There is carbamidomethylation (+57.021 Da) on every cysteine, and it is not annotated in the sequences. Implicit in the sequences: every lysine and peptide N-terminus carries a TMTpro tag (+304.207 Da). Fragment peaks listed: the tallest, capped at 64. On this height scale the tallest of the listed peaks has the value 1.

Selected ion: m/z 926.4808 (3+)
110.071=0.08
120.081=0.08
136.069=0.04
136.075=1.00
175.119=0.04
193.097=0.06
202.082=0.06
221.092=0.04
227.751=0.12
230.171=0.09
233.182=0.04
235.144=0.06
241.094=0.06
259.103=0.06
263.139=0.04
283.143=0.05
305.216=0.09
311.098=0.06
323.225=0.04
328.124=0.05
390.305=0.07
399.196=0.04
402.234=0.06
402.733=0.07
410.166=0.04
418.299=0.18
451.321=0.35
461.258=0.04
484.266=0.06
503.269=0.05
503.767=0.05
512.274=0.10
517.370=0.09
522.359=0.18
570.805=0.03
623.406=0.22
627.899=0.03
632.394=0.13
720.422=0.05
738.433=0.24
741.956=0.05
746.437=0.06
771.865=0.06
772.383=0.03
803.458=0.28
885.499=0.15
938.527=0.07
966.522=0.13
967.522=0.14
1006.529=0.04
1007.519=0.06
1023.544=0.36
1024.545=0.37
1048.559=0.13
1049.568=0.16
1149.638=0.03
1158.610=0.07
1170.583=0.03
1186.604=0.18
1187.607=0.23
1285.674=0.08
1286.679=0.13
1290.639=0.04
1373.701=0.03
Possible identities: {"IVDNGYGYVSNGSVYFDTAK": "very high, 99%"}
Modified residues: only the fixed ones
Theoretical neutral mass: 2776.4205 Da
Precursor error: +0.0 ppm
Matched intensity: 76%
Backbone bonds with an ion: 15 of 19
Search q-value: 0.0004
Order taken from the database: S10-V14
Peak annotations:
F immonium	120.081
Y immonium	136.075
GY-28 internal	193.097
SN internal	202.082
GY internal	221.092
YV-28 internal	235.144
SNG-18 internal	241.094
SNG internal	259.103
YV internal	263.139
cleaved tag	305.216
a1	390.305
b1	418.299
y1	451.321
b2	517.370
y2	522.359
y3	623.406
b3	632.394
y4-18	720.422
y4	738.433
b4	746.437
b5	803.458
y5	885.499
a6	938.527
b6	966.522
b6 13C	967.522
b7	1023.544
b7 13C	1024.545
y6	1048.559
y6 13C	1049.568
a8	1158.610
b8	1186.604
b8 13C	1187.607
b9	1285.674

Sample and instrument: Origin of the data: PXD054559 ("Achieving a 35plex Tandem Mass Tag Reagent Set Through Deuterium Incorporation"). The biological source of the sample is Homo sapiens. Conditions of this sample: material: cells. Protein digestion was performed with trypsin. MS2 fragmentation method: HCD.